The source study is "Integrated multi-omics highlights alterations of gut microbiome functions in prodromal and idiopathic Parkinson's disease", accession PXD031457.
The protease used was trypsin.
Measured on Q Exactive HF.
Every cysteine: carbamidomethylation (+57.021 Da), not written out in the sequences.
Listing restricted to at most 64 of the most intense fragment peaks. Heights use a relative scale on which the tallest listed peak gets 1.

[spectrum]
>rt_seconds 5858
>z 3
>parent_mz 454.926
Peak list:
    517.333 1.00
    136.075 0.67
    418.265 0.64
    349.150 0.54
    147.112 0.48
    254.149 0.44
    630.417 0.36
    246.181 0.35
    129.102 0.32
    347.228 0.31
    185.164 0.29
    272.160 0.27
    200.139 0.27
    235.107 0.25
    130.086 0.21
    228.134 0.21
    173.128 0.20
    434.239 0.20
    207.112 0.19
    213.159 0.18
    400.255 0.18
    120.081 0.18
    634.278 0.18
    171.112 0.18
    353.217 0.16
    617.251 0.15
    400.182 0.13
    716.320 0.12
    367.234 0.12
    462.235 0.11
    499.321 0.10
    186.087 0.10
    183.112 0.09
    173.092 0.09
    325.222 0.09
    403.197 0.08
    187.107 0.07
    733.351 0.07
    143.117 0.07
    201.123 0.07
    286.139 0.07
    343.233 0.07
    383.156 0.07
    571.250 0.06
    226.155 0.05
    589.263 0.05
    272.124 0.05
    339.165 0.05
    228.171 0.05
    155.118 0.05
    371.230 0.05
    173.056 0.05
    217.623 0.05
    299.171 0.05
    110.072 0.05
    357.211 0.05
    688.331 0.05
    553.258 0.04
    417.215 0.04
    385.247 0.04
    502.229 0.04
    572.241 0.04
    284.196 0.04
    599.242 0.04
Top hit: YANIGDVIVATVK - 99%
Calculated monoisotopic mass: 1361.7555 Da | Intensity explained: 84% | Bond coverage: 10 of 12 | Observed mass: 1361.756 Da | Residues the ladder does not order: Y1-A2, G5-D6
Matched peaks: 129.102 y1-H2O, 130.086 y1-NH3, 136.075 imm Y, 143.117 int(IG-CO), 147.112 y1, 171.112 int(IG), 173.056 int(GD), 173.092 int(AT), 185.164 int(VI-CO), 186.087 int(AN), 200.139 int(NI-CO), 201.123 y4-NH3++, 207.112 a2, 213.159 int(VI), 228.134 int(NI), 228.171 y2-H2O, 235.107 b2, 246.181 y2, 254.149 int(VAT-H2O), 272.124 int(GDV), 272.160 int(VAT), 284.196 int(IVA), 286.139 int(IGD), 299.171 int(ANI), 347.228 y3, 349.150 b3, 371.230 int(VATV), 385.247 int(IVAT), 400.182 int(NIGD), 400.255 y4-H2O, 418.265 y4, 434.239 a4, 462.235 b4, 499.321 y5-H2O, 502.229 b5-NH3, 517.333 y5, 617.251 b6-NH3, 630.417 y6, 634.278 b6, 716.320 b7-NH3, 733.351 b7